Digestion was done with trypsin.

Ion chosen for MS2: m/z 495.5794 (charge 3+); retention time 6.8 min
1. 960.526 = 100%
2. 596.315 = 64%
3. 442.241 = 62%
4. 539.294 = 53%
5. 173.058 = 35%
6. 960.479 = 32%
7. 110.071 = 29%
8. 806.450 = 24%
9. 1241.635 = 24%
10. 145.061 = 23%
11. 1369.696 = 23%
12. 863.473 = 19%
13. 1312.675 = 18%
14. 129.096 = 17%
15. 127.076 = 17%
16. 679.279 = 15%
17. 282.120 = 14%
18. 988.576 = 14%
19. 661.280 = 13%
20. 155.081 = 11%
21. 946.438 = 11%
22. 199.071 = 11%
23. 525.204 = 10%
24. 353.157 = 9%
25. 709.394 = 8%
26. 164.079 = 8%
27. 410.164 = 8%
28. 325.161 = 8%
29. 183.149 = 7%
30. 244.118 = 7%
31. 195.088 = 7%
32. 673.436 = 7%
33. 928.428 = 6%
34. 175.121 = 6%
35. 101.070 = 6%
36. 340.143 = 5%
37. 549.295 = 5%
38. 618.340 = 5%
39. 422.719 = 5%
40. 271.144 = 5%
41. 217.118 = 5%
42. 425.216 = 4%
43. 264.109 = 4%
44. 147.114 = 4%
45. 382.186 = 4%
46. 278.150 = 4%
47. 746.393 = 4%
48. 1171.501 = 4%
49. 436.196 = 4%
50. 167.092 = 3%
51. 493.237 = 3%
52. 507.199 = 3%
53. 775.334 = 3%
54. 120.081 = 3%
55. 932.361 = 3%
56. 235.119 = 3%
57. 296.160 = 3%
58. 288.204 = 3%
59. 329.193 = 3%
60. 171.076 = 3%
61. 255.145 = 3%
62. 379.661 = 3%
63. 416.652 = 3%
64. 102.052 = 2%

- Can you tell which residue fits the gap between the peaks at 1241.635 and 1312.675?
  A difference of 71.040 is observed; it matches alanine (A), residue mass 71.037.

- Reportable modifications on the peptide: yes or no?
  Yes. Modification list: oxidation on P13.

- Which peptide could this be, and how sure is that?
  DGASGHPGPIGPP(ox)GPR
Reliability: 90%

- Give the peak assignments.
  H immonium at 110.071 | a2 at 145.061 | PG internal at 155.081 | GH-CO internal at 167.092 | P(ox)G internal at 171.076 | b2 at 173.058 | y1 at 175.121 | GH internal at 195.088 | HP internal at 235.119 | y2-NH3 at 255.145 | SGH-H2O internal at 264.109 | SGH internal at 282.120 | y3 at 329.193 | b8++ at 340.143 | ASGH internal at 353.157 | b9-H2O++ at 379.661 | y4-NH3 at 425.216 | y4 at 442.241 | b6-H2O at 507.199 | b6 at 525.204 | y5 at 539.294 | y11++ at 549.295 | y6 at 596.315 | b8 at 679.279 | y7 at 709.394 | y8 at 806.450 | y9 at 863.473 | b11-H2O at 928.428 | b11 at 946.438 | y10 at 960.526 | y13 at 1241.635 | y14 at 1312.675 | y15 at 1369.696

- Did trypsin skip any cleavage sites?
  There are none.

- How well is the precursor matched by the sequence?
  The error is -0.3 ppm relative to the theoretical m/z of 495.5795.

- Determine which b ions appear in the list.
  b2, b6, b8 and b11.

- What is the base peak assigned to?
  m/z 960.526, ion y10, the last 10 residues (PGPIGPPGPR), charge 1+.